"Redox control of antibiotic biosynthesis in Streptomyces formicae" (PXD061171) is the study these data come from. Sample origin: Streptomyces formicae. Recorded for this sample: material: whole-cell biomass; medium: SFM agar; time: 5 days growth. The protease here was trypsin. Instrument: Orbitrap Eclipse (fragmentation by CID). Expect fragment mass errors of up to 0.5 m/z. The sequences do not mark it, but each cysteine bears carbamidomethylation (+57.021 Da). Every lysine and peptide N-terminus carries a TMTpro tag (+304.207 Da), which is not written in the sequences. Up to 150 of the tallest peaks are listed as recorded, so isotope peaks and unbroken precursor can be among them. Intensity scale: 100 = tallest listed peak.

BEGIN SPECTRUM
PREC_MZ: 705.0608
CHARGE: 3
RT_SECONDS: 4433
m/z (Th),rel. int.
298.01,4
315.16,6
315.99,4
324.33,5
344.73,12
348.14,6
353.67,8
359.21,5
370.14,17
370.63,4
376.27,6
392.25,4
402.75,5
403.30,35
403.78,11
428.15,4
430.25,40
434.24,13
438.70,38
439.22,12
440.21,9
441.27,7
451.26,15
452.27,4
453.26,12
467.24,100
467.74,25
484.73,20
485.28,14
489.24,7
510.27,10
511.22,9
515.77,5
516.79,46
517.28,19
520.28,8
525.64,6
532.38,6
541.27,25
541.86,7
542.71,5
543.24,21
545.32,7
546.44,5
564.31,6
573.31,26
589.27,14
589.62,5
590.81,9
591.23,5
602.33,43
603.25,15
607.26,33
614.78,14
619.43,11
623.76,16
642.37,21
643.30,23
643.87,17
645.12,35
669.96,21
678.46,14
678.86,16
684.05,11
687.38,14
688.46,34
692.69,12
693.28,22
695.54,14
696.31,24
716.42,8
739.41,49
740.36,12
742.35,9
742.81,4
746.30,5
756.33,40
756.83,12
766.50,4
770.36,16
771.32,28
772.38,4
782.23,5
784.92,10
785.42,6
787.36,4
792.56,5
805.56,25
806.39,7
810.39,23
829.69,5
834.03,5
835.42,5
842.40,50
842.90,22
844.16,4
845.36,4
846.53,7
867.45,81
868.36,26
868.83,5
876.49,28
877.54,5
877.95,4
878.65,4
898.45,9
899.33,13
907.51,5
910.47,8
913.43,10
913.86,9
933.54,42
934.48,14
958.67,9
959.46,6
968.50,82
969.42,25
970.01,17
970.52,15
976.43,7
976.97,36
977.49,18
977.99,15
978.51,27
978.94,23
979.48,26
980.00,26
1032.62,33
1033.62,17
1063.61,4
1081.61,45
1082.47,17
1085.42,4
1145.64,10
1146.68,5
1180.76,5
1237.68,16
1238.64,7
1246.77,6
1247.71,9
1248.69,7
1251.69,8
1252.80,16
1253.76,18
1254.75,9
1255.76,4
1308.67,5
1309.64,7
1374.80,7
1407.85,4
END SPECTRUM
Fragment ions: y3 = 359.21, b1 = 392.25, y4 = 430.25, y9++ = 434.24, b8++ = 467.24, y10++ = 484.73, b9++ = 516.79, b3 = 520.28, y11++ = 541.27, y5 = 545.32, b10++ = 573.31, y12++ = 590.81, y6 = 602.33, y6 isotope = 603.25, b4 = 607.26, y13++ = 619.43, a5 = 678.46, y7 = 739.41, y7 isotope = 740.36, b14++ = 756.33, b15++ = 784.92, b6 = 805.56, b6 isotope = 806.39, y8 = 810.39, b16++ = 842.40, y9 = 867.45, y9 isotope = 868.36, b7 = 876.49, b7 isotope = 877.54, b17++ = 877.95, b18++ = 913.43, b8 = 933.54, b8 isotope = 934.48, y10 = 968.50, y10 isotope = 969.42, b19++ = 970.01, b9 = 1032.62, b9 isotope = 1033.62, y11-H2O = 1063.61, y11 = 1081.61, y11 isotope = 1082.47, b10 = 1145.64, b10 isotope = 1146.68, y12 = 1180.76, y13 = 1237.68, y13 isotope = 1238.64, b11 = 1246.77, y14 = 1308.67, b13 = 1374.80, y15 = 1407.85
Proposed sequence: SGASVVAGVLTGAHGDAALR
Conf.: 0.99
Calculated mass: 2112.1612 Da; Mass error: -0.3 ppm; Share of listed intensity explained: 49%; Cleavages seen: 18 of 19; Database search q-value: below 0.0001; Protein match: Phosphoglycolate phosphatase protein (KY5_3000c, A0A291Q8Y1); Location: 193-212; Observed mass: 2112.161 Da